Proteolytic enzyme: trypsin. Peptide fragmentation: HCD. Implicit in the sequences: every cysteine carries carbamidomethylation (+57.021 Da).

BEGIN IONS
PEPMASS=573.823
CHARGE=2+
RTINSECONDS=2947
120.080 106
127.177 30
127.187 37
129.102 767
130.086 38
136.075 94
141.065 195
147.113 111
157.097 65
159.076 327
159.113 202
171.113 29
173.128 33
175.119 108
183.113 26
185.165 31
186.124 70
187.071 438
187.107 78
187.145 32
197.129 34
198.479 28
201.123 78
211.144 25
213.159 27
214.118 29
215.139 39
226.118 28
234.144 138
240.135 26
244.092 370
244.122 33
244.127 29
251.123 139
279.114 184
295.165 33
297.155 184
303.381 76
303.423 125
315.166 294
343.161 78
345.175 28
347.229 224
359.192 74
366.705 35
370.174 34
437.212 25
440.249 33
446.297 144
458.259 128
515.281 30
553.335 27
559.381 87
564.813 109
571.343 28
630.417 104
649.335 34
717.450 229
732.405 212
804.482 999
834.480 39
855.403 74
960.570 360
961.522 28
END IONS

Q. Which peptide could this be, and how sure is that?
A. GEGVSSAIVLSK (0.99)

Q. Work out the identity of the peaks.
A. 147.113 = y1 | 234.144 = y2 | 347.229 = y3 | 446.297 = y4 | 559.381 = y5 | 630.417 = y6 | 717.450 = y7 | 804.482 = y8 | 960.570 = y10 | 187.071 = b2 | 244.092 = b3 | 343.161 = b4 | 129.102 = y1-18 | 130.086 = y1-17 | 159.076 = a2 | 315.166 = a4 | 564.813 = p-18^2 | 157.097 = internal GV | 159.113 = internal VS-28 | 173.128 = internal LS-28 | 183.113 = internal LS-18 | 185.165 = internal IV-28 | 187.107 = internal VS | 201.123 = internal LS | 213.159 = internal IV | 226.118 = internal GVS-18 | 244.127 = internal GVS | 345.175 = internal VSSA | 359.192 = internal SSAI

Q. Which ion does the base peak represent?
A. The annotation at m/z 804.482 is y8, which stands for the last 8 residues (SSAIVLSK), charge 1+.

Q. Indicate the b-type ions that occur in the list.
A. b2, b3 and b4.